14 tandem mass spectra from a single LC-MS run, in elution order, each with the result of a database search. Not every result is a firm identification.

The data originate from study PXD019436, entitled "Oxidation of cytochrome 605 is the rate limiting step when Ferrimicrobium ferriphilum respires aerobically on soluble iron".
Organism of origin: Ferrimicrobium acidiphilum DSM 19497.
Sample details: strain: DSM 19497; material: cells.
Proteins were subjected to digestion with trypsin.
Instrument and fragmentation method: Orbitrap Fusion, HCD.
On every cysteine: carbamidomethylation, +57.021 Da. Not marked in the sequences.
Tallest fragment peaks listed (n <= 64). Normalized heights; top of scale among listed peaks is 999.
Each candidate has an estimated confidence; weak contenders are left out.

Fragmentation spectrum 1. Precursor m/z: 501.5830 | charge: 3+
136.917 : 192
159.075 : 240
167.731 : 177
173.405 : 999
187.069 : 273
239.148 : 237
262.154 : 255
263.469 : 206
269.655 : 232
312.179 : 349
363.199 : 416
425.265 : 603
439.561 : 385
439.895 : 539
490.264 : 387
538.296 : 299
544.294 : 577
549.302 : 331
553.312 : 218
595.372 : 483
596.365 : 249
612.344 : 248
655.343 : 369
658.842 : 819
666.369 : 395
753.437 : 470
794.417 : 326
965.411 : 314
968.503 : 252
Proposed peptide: GEPDHDVSAGIIHR
P(correct): 90%
Modifications: none; Monoisotopic mass: 1501.7274 Da; Error: -0.1 ppm; Backbone bonds with an ion: 6 of 13; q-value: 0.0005; Neutral mass: 1501.727 Da
Peak labels: 658.842 = y12(2+), 425.265 = y3, 544.294 = y10-NH3(2+), 439.895 = y12(3+)+i, 595.372 = y5, 753.437 = y7, 439.561 = y12(3+), 312.179 = y2, 965.411 = b10, 187.069 = b2, 159.075 = a2

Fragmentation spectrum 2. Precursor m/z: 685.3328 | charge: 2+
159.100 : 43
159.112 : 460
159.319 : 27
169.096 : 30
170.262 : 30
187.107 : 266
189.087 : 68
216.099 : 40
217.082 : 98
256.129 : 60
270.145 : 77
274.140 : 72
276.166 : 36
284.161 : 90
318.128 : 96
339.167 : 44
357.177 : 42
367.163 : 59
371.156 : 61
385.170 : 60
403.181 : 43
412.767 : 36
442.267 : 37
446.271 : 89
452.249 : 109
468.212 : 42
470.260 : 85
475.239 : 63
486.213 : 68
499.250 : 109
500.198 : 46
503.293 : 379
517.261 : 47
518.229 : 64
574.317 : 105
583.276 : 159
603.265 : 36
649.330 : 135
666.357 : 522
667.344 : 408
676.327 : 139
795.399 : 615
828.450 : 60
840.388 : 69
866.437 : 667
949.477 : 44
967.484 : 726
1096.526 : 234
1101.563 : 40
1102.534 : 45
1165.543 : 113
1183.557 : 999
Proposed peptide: SVSETAEYGGLTR
P(correct): 99%
Modifications: none; Monoisotopic mass: 1368.6521 Da; Error: -0.8 ppm; Backbone bonds with an ion: 9 of 12; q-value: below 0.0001; Neutral mass: 1368.651 Da
Peak labels: 1183.557 = y11, 967.484 = y9, 866.437 = y8, 795.399 = y7, 666.357 = y6, 159.112 = a2, 503.293 = y5, 187.107 = b2, 1096.526 = y10, 583.276 = y11-H2O(2+), 676.327 = precursor-H2O(2+), 649.330 = y6-NH3, 1165.543 = y11-H2O, 217.082 = internal SE, 318.128 = internal SET, 446.271 = y4, 274.140 = b3, 189.087 = internal SE-CO, 475.239 = y9-H2O(2+), 385.170 = b4-H2O, 256.129 = b3-H2O, 949.477 = y9-H2O, 403.181 = b4, 276.166 = y2, 169.096 = b2-H2O

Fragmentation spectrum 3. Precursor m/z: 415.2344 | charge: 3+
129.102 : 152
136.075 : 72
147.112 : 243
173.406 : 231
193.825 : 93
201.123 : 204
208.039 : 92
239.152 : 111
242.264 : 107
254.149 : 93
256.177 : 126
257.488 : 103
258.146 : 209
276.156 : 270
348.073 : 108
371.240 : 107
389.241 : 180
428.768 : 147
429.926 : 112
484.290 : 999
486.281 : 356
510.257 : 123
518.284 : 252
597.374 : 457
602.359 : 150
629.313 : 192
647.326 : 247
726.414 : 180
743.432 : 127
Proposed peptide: VRVQ[Deamidated]LEEIEK
P(correct): 98%
Modifications: deamidation on Q4; Monoisotopic mass: 1242.6820 Da; Error: -0.5 ppm; Backbone bonds with an ion: 7 of 9; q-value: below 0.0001; Neutral mass: 1242.681 Da
Peak labels: 484.290 = b4, 597.374 = b5, 276.156 = y2, 518.284 = y4, 647.326 = y5, 147.112 = y1, 258.146 = y2-H2O, 629.313 = y5-H2O, 389.241 = y3, 726.414 = b6, 129.102 = y1-H2O, 256.177 = b2, 239.152 = b2-NH3

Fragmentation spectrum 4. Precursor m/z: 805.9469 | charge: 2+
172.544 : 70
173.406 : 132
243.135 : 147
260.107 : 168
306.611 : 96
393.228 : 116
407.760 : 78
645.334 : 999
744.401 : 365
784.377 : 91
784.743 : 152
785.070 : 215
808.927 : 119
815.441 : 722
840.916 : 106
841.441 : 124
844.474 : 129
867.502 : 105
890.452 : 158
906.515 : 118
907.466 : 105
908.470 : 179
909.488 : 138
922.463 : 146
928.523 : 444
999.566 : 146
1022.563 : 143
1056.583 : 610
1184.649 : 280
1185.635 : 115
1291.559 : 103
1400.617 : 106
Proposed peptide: LALEQGAIAVPASQSR
P(correct): 90%
Modifications: none; Monoisotopic mass: 1609.8788 Da; Error: +0.3 ppm; Backbone bonds with an ion: 7 of 15; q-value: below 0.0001; Neutral mass: 1609.879 Da
Peak labels: 645.334 = y6, 815.441 = y8, 1056.583 = y11, 928.523 = y9, 744.401 = y7, 1184.649 = y12, 243.135 = internal LE, 999.566 = y10, 867.502 = b9

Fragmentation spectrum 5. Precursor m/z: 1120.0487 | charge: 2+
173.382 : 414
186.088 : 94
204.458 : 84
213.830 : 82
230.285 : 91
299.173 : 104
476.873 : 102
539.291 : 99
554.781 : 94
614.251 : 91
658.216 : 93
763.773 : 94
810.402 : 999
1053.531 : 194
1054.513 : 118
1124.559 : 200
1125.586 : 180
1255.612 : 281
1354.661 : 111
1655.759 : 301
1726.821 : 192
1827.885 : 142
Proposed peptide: GQILTAN[Deamidated]GQ[Deamidated]VMAGSVPSTSQYK
P(correct): 90%
Modifications: deamidation on N7 and deamidation on Q9; Monoisotopic mass: 2238.0838 Da; Error: -0.4 ppm; Backbone bonds with an ion: 9 of 21; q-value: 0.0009; Neutral mass: 2238.083 Da
Peak labels: 810.402 = y7, 1655.759 = y16, 1255.612 = y12, 1124.559 = y11, 1053.531 = y10, 1726.821 = y17, 1354.661 = y13, 299.173 = b3, 186.088 = b2

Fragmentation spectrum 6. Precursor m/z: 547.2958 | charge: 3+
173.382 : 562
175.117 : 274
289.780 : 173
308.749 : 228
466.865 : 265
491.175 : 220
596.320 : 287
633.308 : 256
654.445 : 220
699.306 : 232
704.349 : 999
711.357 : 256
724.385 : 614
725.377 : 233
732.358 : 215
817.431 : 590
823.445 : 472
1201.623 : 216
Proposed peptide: HM[Oxidation]LVVQVIAQQW[Oxidation]R
P(correct): 70%
Neutral mass: 1638.866 Da
Peak labels: 704.349 = y5, 724.385 = b6, 817.431 = y6, 823.445 = b7, 596.320 = b5, 175.117 = y1, 633.308 = y4

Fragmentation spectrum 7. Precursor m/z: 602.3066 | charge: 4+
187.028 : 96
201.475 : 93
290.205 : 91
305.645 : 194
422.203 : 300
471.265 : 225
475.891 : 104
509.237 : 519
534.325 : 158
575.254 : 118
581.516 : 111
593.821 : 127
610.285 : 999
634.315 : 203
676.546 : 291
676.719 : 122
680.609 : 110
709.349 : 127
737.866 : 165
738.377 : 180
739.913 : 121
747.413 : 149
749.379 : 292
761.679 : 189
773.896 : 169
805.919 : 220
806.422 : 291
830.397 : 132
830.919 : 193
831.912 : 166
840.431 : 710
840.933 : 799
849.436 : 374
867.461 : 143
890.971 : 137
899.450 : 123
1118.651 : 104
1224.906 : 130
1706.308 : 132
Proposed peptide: NDKLYINAGGIHGSGLSVTSGW[Dioxidation]K
P(correct): 40%
Neutral mass: 2405.197 Da
Peak labels: 610.285 = y5, 840.933 = b17-NH3(2+), 840.431 = b17-H2O(2+), 509.237 = y4, 849.436 = b17(2+), 422.203 = y3, 749.379 = b15(2+), 806.422 = b16(2+)+i, 471.265 = b4, 805.919 = b16(2+), 634.315 = b5, 305.645 = y5(2+), 737.866 = y15(2+), 747.413 = b6, 830.397 = y17(2+), 709.349 = y6

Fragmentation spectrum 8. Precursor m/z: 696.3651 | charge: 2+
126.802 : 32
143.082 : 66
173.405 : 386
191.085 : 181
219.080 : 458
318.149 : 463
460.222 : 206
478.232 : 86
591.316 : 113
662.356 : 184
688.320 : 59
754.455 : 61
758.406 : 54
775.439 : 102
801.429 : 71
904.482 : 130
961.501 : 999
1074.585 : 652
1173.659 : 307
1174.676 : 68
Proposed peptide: SMVIGELALW[Oxidation]EK
P(correct): 75%
Neutral mass: 1390.716 Da
Peak labels: 961.501 = y8, 1074.585 = y9, 318.149 = b3, 219.080 = b2, 1173.659 = y10, 460.222 = y3-H2O, 662.356 = y5, 191.085 = a2, 904.482 = y7, 591.316 = y4, 775.439 = y6, 478.232 = y3, 801.429 = b8, 758.406 = y6-NH3

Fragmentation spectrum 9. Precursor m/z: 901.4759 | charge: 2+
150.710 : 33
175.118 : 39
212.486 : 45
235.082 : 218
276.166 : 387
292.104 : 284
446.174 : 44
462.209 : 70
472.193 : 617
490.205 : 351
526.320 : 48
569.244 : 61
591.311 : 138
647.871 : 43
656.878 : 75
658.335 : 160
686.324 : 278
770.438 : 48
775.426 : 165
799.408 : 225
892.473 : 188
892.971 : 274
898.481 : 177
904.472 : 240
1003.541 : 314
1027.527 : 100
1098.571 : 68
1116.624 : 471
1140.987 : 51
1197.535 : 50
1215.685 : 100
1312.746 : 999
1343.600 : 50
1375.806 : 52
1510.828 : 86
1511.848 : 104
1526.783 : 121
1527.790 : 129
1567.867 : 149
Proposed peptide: HN[Ammonia-loss]GPTPVLVEALSIDTR
P(correct): 75%
Neutral mass: 1800.937 Da
Peak labels: 1312.746 = y12, 472.193 = b5-H2O, 1116.624 = y10, 276.166 = y2, 490.205 = b5, 1003.541 = y9, 292.104 = b3, 686.324 = b7, 892.971 = precursor-H2O(2+)+i, 904.472 = y8, 799.408 = b8, 235.082 = b2, 892.473 = precursor-H2O(2+), 898.481 = b9, 775.426 = y7, 658.335 = a7, 1567.867 = y15, 591.311 = y5, 1527.790 = b15+i, 1526.783 = b15, 1027.527 = b10, 1215.685 = y11, 656.878 = y12(2+), 462.209 = a5, 569.244 = b6-H2O, 647.871 = y12-H2O(2+), 175.118 = y1

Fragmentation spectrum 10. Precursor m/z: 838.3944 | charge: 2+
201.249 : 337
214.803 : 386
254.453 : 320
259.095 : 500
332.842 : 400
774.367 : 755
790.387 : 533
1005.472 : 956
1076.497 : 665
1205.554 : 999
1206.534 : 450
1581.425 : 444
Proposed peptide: EELVEASQPYEQ[Deamidated]PR
P(correct): 80%
Neutral mass: 1674.774 Da
Peak labels: 1205.554 = y10, 1005.472 = y8, 790.387 = y6, 259.095 = b2

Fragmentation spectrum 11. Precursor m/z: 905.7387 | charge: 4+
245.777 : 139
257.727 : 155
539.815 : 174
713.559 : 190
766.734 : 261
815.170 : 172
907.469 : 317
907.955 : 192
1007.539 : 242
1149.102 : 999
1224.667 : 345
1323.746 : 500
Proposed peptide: PLFSHPLLTAFVPSVVTPGPHLAGAVLESSFFER
P(correct): 60%
Neutral mass: 3618.926 Da
Peak labels: 1149.102 = y22(2+), 1323.746 = b12, 1224.667 = b11, 907.469 = y17(2+), 1007.539 = y19(2+)

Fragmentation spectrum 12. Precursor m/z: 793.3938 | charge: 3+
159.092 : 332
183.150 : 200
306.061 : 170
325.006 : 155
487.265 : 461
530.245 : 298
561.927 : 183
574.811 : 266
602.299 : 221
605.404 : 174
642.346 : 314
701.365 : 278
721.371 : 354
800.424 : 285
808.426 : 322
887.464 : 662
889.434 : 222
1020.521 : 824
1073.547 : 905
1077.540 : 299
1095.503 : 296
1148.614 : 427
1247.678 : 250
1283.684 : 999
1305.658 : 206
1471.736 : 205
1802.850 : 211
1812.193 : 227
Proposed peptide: QAGDLSTYATSPIWSVVDGPWK
P(correct): 90%
Modifications: none; Monoisotopic mass: 2377.1590 Da; Error: +0.2 ppm; Backbone bonds with an ion: 7 of 21; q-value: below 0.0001; Neutral mass: 2377.160 Da
Peak labels: 1283.684 = y11, 1073.547 = y9, 887.464 = y8, 487.265 = y4, 159.092 = imm(W), 642.346 = y11(2+), 1095.503 = b11, 800.424 = y7, 701.365 = y6, 602.299 = y5, 1305.658 = b13

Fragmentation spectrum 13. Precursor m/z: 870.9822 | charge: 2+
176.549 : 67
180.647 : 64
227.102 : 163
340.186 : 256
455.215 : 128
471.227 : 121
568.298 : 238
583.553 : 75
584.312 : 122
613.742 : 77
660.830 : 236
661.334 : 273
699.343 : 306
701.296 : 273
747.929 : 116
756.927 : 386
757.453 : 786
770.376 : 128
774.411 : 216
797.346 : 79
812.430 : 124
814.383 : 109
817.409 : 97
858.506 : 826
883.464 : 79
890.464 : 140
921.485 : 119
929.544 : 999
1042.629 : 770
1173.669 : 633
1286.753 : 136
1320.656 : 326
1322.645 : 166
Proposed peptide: N[Deamidated]LPELMIATPASLLTR
P(correct): 90%
Modifications: deamidation on N1; Monoisotopic mass: 1739.9492 Da; Error: +0.4 ppm; Backbone bonds with an ion: 7 of 15; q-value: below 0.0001; Neutral mass: 1739.950 Da
Peak labels: 929.544 = y9, 858.506 = y8, 757.453 = y7, 1042.629 = y10, 1173.669 = y11, 756.927 = y14(2+), 699.343 = b6, 340.186 = internal LPE, 568.298 = b5, 227.102 = internal PE, 1286.753 = y12, 455.215 = b4, 812.430 = b7, 584.312 = internal PELMI, 471.227 = internal PELM, 747.929 = y14-H2O(2+), 883.464 = b8

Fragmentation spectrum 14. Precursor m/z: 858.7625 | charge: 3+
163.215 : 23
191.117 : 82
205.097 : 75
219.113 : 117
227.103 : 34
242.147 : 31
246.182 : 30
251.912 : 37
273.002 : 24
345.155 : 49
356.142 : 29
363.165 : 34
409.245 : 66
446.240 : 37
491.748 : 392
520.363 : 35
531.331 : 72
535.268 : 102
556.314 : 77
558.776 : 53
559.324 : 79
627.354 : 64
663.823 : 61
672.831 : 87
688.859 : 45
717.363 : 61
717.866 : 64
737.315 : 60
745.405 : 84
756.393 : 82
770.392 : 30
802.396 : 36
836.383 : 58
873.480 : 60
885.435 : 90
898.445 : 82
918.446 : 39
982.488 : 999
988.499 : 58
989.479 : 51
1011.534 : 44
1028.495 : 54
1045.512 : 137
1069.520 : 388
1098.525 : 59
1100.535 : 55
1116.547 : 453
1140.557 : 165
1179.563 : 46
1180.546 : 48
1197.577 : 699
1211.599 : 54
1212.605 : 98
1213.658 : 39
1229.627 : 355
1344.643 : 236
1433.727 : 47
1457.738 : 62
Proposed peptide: not identified
Neutral mass: 2573.266 Da